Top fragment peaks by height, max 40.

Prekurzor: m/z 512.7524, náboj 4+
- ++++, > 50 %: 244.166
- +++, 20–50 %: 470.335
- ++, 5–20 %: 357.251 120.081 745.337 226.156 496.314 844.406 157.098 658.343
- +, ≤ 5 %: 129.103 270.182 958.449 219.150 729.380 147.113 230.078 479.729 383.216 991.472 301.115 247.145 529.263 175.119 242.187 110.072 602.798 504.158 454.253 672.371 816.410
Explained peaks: 110.072 -> immonium H; 120.081 -> immonium F; 175.119 -> y(1); 242.187 -> b(2); 301.115 -> internal NDA; 383.216 -> y(3); 454.253 -> y(4); 479.729 -> y(9)++; 529.263 -> y(10)++; 602.798 -> b(11)++; 658.343 -> y(6); 729.380 -> y(7); 745.337 -> b(7); 816.410 -> a(8); 844.406 -> b(8); 958.449 -> y(9); 991.472 -> b(9)
Possible peptides: {"KLSEN[Deamidated]GDVFVNDAFGAAHR": "99%"}
Mods: deamidation on N5
Molecular formula: C89H134N26O30
Intensity explained: 23%
Bonds covered: 11 of 18

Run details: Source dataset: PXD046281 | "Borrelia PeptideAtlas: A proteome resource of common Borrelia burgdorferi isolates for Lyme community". The sample analysed here came from Borreliella burgdorferi.